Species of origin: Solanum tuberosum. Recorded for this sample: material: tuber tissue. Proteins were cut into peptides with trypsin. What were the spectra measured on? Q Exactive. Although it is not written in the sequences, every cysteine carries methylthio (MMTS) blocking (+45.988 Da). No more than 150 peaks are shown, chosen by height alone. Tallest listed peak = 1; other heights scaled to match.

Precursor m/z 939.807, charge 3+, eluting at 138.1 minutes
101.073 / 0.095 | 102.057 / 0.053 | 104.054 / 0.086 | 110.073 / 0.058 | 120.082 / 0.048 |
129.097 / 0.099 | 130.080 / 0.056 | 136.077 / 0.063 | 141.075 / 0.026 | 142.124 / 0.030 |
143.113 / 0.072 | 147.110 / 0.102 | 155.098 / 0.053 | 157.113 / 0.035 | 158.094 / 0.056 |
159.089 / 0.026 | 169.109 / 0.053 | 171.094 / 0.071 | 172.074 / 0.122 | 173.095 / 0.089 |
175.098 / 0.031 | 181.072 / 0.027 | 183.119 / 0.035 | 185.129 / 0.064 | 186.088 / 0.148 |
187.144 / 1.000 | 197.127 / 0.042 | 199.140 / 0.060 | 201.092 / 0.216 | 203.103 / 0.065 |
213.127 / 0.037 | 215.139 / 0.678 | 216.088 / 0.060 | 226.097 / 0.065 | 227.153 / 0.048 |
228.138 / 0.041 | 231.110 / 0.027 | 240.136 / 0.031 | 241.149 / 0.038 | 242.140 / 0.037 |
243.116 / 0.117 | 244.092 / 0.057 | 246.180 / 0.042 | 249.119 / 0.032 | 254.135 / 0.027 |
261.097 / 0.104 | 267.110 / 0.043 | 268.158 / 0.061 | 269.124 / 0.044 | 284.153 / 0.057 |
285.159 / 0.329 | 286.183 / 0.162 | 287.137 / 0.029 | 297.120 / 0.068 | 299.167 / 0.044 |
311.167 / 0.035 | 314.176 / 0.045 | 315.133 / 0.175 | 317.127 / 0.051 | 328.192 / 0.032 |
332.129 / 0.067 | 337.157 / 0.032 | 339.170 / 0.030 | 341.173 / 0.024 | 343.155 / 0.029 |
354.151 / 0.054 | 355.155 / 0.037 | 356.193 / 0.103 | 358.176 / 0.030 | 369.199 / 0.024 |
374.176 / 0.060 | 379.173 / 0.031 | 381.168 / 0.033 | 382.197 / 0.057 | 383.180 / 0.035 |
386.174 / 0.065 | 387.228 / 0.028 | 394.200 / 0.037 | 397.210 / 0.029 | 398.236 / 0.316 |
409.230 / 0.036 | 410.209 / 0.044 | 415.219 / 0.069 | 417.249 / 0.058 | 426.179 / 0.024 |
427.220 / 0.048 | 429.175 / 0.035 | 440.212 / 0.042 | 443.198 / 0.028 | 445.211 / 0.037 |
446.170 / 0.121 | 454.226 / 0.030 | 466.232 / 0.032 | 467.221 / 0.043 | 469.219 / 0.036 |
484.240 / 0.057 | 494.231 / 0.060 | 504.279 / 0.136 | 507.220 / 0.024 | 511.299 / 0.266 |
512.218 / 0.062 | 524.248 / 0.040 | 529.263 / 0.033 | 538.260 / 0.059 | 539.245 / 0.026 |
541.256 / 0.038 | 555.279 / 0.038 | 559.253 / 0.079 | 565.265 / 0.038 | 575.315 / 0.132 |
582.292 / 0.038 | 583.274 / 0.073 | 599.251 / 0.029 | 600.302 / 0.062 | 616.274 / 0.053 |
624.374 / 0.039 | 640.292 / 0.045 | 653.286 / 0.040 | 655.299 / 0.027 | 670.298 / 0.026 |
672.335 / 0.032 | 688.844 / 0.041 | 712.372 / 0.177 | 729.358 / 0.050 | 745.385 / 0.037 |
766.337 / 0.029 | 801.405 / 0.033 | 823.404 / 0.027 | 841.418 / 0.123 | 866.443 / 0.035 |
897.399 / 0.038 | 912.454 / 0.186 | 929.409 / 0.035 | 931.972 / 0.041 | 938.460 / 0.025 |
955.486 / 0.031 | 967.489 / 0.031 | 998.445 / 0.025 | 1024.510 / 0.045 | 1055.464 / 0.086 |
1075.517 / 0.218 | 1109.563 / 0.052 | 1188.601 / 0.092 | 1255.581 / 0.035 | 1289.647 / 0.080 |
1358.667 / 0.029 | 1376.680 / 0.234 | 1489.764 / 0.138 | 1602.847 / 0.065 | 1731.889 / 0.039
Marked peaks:
mz,ion
102.06,Imm-E
104.05,Imm-M
110.07,Imm-H
136.08,Imm-Y
147.11,y1
158.09,internal NA-CO
185.13,internal LA
186.09,internal NA
187.14,a2
197.13,b2-H2O
215.14,b2
244.09,internal EN
246.18,y2
267.11,internal EH
317.13,internal NAM
332.13,internal AME
356.19,internal NAGL
374.18,internal MEI
397.21,b4-H2O
415.22,b4
417.25,y4
445.21,internal AMEI
446.17,internal NAME
504.28,y5
529.26,b5
538.26,y10²⁺
575.32,y6
582.29,b6-H2O
583.27,b6-NH3
600.30,b6
640.29,b7-NH3
688.84,y13²⁺
712.37,y7
745.39,y14²⁺
823.40,y8-H2O
841.42,y8
866.44,y16²⁺
912.45,y9
931.97,y17²⁺
955.49,b10
967.49,y18²⁺
1024.51,y19²⁺
1075.52,y10
1109.56,y21²⁺
1188.60,y11
1289.65,y12
1376.68,y13
1489.76,y14
1602.85,y15
1731.89,y16
Best match: TLAENAGLNAMEIISTLYAEHASGNVK (99%)
PTMs: none
Formula: C121H197N33O42S
Intensity explained: 49%
Cleavages seen: 22 of 26
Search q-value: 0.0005
Protein: CCT-theta (LOC102597293, M1A967)
Species: Solanum tuberosum
Observed mass: 2816.399 Da
Order not fixed by the main ion series: T1-L2, A3-E4, G7-L8, G24-N25